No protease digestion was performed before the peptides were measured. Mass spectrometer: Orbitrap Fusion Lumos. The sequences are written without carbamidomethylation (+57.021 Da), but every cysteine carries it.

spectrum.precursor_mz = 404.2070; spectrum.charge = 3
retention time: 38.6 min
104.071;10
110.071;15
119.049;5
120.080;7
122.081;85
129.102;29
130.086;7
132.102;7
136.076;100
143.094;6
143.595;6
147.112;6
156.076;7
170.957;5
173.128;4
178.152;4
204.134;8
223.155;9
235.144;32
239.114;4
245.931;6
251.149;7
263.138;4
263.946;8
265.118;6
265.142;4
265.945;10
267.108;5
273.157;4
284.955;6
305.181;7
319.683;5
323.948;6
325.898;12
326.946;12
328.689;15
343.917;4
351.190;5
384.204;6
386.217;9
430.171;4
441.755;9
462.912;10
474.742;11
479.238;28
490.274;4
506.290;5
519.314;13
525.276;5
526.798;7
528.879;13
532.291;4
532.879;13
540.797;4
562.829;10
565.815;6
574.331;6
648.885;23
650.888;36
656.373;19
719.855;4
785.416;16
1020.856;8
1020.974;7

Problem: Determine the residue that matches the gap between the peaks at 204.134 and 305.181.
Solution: The residue matching the gap of 101.047 is threonine (T), residue mass 101.048.

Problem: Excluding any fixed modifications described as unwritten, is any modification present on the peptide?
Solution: No.

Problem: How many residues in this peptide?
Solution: 10 amino acid residues.

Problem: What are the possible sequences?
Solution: YVYEHTLTGK [high]

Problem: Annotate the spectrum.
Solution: Imm-Y 136.076; a2 235.144; y1-H2O 129.102; y6 656.373; y7 785.416; y6(2+) 328.689; Imm-H 110.071; y5 519.314; y8(2+) 474.742; y2 204.134; y1-NH3 130.086; y3 305.181; y7-H2O(2+) 384.204; y1 147.112; y6-H2O(2+) 319.683; b2 263.138; int(YEH) 430.171

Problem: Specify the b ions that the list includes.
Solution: b2.

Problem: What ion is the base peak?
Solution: The signal at m/z 136.076 corresponds to Imm-Y, namely the immonium ion of tyrosine.